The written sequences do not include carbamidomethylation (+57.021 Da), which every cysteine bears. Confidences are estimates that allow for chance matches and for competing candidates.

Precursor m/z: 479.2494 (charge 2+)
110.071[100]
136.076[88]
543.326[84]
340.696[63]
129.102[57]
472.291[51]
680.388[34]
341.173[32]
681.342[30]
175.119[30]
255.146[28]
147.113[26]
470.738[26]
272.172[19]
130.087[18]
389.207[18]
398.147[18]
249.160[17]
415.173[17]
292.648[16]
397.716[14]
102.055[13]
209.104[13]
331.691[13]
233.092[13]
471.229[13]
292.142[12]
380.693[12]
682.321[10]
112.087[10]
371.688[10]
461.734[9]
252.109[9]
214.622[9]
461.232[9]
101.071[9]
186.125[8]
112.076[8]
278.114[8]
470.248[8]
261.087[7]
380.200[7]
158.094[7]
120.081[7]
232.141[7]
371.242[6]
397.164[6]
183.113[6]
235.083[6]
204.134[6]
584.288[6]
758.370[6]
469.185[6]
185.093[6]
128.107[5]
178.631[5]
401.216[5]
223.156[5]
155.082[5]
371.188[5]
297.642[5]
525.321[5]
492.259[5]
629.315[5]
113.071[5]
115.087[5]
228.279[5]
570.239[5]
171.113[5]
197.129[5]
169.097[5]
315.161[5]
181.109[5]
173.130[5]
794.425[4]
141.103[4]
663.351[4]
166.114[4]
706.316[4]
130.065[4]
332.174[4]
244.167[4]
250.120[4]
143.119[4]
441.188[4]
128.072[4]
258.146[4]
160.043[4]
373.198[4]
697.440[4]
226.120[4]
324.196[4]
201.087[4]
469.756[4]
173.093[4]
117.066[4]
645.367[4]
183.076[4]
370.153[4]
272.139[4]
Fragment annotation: y1 175.119, y2 272.172, y3 371.242, y4 472.291, y5 543.326, y6 680.388, y6++ 340.696, y7 794.425, y7++ 397.716, b2 278.114, b3 415.173, y1-NH3 158.094, y2-NH3 255.146, y6-H2O++ 331.691, y7-NH3++ 389.207, b2-NH3 261.087, b3-H2O 397.164, b3-NH3 398.147, b4-NH3 469.185, a2 250.120, p-H2O++ 470.248, p-NH3++ 470.738, AT-H2O internal 155.082, AT internal 173.093, HA-CO internal 181.109, VP internal 197.129, HA internal 209.104, NH internal 252.109, imm(H) 110.071, imm(R-NH3) 112.087, imm(Y) 136.076
First choice: YNHATVPR, 0.99
Modifications: none
Monoisotopic mass: 956.4828 Da
Precursor error: +1.5 ppm
Bonds covered: 7 of 7
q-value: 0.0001
Precursor neutral mass: 956.484 Da

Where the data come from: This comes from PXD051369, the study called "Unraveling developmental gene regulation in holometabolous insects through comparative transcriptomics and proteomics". The specimen is from Bombyx mori. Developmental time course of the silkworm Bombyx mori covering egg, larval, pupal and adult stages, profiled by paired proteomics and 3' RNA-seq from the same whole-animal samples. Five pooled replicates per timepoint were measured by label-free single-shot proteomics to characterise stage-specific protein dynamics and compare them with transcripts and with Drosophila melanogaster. Conditions of this sample: material: whole animal; time: pupa, day 3 post-pupation; stage: pupa. Digest: trypsin. The fragmentation method was HCD, and the measurements were made on Orbitrap Exploris 480.